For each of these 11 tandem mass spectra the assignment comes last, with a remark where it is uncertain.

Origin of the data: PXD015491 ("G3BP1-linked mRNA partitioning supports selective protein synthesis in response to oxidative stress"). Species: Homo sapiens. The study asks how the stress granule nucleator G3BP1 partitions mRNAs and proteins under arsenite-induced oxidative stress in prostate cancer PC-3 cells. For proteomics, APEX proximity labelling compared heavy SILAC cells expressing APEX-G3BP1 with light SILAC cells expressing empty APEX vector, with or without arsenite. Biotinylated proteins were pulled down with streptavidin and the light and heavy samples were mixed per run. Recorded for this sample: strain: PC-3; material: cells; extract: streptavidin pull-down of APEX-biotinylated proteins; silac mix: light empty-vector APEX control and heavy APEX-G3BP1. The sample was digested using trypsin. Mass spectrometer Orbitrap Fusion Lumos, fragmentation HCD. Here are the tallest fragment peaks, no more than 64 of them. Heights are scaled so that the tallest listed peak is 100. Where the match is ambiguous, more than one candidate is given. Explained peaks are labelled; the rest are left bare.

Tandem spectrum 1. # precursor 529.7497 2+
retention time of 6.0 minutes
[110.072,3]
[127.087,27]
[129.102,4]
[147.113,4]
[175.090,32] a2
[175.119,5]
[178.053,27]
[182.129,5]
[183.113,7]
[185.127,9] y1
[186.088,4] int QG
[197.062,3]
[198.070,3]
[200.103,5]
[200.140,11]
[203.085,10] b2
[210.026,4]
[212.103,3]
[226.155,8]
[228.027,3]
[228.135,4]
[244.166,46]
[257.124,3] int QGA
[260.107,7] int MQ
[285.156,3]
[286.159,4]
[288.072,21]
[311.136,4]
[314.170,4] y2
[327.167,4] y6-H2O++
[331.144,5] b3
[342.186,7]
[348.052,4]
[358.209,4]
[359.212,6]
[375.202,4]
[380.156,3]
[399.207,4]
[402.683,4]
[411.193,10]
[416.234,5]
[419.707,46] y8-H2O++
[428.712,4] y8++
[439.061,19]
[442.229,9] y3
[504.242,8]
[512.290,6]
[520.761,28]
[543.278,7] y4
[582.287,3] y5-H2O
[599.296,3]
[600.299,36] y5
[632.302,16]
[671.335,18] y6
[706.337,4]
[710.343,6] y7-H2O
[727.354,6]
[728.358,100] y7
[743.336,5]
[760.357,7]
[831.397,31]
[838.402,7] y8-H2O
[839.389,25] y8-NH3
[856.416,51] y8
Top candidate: AMQGAGTQER(+10.01) (confidence 99%)
Modifications: a heavy SILAC label on R10
Molecular formula: C34[13C]6H69N11[15N]4O16S
Calculated mass: 1057.4850 Da
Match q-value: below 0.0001
Neutral mass: 1057.485 Da

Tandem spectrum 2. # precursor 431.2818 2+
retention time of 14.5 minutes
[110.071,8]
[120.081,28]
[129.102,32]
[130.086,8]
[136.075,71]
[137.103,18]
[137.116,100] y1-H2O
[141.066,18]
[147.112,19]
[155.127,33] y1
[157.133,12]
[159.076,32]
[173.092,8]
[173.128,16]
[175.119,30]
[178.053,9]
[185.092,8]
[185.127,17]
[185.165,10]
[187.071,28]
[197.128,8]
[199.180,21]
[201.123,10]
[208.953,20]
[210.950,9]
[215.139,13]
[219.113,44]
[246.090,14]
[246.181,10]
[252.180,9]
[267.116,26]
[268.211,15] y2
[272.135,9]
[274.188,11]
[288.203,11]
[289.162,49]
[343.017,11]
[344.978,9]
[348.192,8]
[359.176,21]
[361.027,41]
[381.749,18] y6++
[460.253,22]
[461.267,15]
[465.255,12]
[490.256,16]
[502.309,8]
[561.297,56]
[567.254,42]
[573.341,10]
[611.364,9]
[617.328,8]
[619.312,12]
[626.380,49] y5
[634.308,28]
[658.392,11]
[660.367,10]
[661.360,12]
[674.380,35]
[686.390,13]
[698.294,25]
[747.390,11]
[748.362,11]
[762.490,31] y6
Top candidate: VK(+8.01)NMLLK(+8.01) (confidence 50%); none of these (confidence 50%)
Neutral mass: 860.549 Da

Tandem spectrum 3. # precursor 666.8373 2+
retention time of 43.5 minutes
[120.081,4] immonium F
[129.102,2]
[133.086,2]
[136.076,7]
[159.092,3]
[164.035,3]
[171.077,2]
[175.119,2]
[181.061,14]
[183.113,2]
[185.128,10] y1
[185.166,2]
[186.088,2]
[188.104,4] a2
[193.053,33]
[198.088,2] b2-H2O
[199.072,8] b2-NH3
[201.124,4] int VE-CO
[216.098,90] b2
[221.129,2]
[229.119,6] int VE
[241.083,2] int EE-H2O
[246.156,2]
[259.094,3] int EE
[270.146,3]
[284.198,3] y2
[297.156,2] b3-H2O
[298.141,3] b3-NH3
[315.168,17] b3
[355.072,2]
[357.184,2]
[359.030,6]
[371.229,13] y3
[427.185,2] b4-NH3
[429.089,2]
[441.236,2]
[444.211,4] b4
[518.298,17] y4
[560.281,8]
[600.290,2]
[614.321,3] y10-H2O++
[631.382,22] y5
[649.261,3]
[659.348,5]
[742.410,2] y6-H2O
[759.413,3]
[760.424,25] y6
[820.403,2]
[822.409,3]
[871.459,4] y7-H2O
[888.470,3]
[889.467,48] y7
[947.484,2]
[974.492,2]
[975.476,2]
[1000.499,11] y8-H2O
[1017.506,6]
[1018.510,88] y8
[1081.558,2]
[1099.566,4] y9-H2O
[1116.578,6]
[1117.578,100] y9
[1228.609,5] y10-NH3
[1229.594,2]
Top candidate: SQVEEELFSVR(+10.01) (confidence 99%)
Modifications: a heavy SILAC label on R11
Molecular formula: C51[13C]6H91N11[15N]4O21
Calculated mass: 1331.6597 Da
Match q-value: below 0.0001
Neutral mass: 1331.660 Da

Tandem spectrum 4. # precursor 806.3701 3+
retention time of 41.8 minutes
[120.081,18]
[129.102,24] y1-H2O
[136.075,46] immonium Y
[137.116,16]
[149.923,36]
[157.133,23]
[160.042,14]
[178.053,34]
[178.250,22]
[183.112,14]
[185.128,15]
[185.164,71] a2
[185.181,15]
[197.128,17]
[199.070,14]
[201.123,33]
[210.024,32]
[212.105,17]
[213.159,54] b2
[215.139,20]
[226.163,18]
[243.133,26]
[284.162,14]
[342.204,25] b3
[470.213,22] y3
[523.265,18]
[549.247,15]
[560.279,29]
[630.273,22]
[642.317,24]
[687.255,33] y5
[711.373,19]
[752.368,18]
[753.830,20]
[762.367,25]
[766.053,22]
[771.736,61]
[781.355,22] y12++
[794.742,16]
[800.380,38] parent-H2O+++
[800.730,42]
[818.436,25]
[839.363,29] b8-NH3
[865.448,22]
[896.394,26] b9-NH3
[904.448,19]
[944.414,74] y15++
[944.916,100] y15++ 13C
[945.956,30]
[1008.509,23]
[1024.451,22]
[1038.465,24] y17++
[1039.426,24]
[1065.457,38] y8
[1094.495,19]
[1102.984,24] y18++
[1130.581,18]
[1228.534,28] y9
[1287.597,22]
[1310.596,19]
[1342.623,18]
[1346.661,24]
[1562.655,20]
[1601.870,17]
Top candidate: VLESTPNN(+0.98)GYLYHQIGC(+57.02)C(+57.02)YK (confidence 75%); VLESTPN(+0.98)NGYLYHQIGC(+57.02)C(+57.02)YK (confidence 15%)
Neutral mass: 2416.088 Da

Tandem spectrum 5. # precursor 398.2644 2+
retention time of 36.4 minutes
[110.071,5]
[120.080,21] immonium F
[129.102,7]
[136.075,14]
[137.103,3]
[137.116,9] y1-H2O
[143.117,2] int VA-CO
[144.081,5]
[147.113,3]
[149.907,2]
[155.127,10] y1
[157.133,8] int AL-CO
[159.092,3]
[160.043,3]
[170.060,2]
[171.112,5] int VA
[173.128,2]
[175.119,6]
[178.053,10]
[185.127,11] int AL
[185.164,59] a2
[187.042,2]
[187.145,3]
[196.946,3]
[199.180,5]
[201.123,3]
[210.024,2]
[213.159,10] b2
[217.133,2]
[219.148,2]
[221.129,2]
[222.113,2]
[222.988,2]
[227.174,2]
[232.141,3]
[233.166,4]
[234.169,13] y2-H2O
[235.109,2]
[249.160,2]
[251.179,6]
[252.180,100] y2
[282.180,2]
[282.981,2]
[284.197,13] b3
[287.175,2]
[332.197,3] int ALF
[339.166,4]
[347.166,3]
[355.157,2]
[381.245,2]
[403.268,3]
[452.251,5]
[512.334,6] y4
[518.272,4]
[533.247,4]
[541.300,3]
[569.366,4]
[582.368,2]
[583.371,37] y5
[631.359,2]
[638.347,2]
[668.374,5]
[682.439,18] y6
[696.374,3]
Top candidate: IVALFPK(+8.01) (confidence 98%)
Modifications: a heavy SILAC label on K7
Molecular formula: C34[13C]6H66N6[15N]2O8
Calculated mass: 794.5146 Da
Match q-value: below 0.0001
Neutral mass: 794.514 Da

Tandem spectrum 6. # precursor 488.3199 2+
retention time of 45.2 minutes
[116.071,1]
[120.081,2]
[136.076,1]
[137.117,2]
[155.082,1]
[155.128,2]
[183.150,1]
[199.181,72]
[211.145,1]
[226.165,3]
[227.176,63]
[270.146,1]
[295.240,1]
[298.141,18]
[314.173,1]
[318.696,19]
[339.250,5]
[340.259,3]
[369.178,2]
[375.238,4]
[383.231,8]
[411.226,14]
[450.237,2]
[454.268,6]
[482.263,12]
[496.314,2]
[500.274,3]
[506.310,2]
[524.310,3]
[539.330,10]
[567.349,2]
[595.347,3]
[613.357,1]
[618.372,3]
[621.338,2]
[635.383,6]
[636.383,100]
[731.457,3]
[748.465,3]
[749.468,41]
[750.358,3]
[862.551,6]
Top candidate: not identified
Neutral mass: 974.625 Da

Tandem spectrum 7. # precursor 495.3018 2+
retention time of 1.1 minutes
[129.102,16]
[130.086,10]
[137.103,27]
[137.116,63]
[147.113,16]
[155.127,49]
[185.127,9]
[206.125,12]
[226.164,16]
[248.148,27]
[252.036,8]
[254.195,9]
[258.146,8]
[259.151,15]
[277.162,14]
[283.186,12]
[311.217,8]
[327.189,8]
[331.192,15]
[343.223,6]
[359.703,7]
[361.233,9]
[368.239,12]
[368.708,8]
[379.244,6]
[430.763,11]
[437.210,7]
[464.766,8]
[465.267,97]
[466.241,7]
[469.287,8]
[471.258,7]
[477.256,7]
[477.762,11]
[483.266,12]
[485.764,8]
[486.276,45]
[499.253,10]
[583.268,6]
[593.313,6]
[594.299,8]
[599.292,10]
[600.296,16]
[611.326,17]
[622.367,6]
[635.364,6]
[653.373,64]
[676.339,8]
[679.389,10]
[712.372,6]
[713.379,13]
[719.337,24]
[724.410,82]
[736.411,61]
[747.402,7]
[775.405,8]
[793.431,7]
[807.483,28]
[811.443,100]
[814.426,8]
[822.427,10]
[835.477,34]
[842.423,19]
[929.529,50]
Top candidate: none found
Neutral mass: 988.589 Da

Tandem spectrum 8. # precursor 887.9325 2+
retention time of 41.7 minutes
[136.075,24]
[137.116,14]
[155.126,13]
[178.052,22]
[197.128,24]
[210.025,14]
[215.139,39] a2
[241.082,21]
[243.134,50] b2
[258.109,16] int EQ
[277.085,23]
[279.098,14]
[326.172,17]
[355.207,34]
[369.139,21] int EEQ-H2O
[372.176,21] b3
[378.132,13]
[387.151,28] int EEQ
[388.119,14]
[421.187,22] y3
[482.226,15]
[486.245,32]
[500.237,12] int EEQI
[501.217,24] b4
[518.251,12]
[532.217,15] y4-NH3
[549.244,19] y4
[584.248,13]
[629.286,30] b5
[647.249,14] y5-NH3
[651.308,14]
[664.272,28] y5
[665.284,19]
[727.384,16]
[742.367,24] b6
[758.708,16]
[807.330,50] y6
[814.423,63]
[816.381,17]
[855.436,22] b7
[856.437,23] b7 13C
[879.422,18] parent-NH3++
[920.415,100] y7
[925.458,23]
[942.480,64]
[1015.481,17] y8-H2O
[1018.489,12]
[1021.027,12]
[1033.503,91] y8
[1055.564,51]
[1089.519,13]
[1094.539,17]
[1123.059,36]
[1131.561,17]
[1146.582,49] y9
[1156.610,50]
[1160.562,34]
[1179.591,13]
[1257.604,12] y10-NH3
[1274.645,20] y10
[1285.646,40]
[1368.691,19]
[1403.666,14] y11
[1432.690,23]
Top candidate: LEEEQIILE(+14.02)DQNC(+57.02)K (confidence 90%)
Modifications: methylation on E9 and carbamidomethylation on C13
Molecular formula: C74H123N19O29S
Calculated mass: 1773.8455 Da
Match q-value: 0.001
Neutral mass: 1773.850 Da

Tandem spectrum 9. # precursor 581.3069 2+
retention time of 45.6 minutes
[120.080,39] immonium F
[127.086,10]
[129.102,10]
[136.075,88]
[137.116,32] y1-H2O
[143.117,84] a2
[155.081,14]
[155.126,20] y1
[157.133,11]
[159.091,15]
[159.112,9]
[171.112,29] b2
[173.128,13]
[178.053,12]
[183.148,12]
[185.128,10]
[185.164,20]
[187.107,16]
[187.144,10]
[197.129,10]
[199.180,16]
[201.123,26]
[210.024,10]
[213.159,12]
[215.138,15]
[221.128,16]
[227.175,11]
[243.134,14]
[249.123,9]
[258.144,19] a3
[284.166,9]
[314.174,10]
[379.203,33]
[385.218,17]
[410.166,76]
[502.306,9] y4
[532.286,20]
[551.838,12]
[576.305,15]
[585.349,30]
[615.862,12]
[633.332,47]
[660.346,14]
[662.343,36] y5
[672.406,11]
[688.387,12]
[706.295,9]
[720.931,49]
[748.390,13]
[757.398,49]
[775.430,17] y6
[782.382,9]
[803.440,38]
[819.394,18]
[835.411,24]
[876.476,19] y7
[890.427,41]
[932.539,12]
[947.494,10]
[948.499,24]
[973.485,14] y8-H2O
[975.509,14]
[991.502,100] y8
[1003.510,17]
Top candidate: AVDTIC(+57.02)SFLK(+8.01) (confidence 99%)
Modifications: carbamidomethylation on C6 and a heavy SILAC label on K10
Molecular formula: C45[13C]6H84N10[15N]2O16S
Calculated mass: 1160.5991 Da
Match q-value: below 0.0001
Neutral mass: 1160.599 Da

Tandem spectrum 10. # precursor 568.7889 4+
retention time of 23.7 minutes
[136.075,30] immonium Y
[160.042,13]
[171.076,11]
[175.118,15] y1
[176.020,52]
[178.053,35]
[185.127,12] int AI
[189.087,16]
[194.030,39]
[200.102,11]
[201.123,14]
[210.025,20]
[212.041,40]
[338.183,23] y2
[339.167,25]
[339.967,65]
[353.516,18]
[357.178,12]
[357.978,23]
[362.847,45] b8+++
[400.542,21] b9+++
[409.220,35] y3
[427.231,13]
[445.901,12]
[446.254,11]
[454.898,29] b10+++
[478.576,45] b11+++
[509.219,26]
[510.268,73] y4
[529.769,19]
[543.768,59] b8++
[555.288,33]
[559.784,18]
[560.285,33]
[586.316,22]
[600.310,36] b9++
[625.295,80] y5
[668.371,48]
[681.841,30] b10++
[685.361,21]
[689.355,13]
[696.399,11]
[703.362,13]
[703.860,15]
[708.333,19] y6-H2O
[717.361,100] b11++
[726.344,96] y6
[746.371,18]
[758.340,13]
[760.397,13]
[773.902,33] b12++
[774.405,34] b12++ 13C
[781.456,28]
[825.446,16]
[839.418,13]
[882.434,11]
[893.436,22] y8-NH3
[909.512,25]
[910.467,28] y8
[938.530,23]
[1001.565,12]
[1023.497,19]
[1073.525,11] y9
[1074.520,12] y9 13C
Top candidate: (+57.02)-KRHEM(+15.99)PPHIYAITDTAYR (confidence 20%); KRHEM(+15.99)PPH(+57.02)IYAITDTAYR (confidence 15%); KRH(+57.02)EM(+15.99)PPHIYAITDTAYR (confidence 15%); K(+57.02)RHEM(+15.99)PPHIYAITDTAYR (confidence 15%); none of these (confidence 35%)
Neutral mass: 2271.126 Da

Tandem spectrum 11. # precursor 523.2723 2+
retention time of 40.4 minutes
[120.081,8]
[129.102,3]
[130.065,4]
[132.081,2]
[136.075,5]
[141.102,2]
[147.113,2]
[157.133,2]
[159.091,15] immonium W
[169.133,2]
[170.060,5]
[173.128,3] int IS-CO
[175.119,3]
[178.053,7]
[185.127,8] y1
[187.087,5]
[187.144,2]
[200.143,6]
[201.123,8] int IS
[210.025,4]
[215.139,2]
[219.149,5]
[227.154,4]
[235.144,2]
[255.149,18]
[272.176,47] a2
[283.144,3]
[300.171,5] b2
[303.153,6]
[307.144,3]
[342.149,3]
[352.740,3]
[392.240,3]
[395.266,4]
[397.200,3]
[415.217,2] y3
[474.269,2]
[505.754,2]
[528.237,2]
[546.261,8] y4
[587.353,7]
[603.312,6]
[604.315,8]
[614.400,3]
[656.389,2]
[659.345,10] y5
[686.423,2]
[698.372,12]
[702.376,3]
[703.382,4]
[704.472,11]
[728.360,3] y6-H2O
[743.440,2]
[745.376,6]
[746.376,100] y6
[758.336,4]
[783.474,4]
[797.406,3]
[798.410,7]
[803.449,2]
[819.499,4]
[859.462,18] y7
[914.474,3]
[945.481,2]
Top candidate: WISIMTER(+10.01) (confidence 99%)
Modifications: a heavy SILAC label on R8
Molecular formula: C40[13C]6H74N8[15N]4O13S
Calculated mass: 1044.5302 Da
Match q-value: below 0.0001
Neutral mass: 1044.530 Da